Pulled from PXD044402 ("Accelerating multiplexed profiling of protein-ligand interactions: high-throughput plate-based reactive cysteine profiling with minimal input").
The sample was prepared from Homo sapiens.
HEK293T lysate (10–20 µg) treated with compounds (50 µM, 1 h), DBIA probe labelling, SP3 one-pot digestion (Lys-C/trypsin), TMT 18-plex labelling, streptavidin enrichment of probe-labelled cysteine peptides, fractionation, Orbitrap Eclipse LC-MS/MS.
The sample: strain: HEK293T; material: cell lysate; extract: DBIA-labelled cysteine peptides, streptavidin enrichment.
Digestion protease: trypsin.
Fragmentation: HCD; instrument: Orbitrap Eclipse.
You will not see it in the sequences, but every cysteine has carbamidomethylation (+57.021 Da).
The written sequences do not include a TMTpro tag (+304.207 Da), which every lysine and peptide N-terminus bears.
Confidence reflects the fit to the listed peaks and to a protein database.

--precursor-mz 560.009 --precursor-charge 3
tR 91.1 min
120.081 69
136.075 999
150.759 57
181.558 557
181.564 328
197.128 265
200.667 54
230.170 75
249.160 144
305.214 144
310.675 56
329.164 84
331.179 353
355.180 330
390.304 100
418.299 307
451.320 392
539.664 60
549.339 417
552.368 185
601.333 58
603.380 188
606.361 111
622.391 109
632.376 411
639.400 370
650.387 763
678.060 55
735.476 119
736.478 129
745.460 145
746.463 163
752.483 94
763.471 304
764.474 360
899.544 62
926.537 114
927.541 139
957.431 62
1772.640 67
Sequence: LMTIYLSTK
P(correct): 99%
Protein: Ubiquitin conjugation factor E4 A (UBE4A, Q14139); Position in protein: 564-572; Organism: Homo sapiens
Fragment assignments:
136.075	Y immonium
305.214	cleaved tag
390.304	a1
418.299	b1
451.320	y1
549.339	b2
552.368	y2
622.391	a3
632.376	b3-H2O
639.400	y3
650.387	b3
735.476	a4
745.460	b4-H2O
752.483	y4
763.471	b4
926.537	b5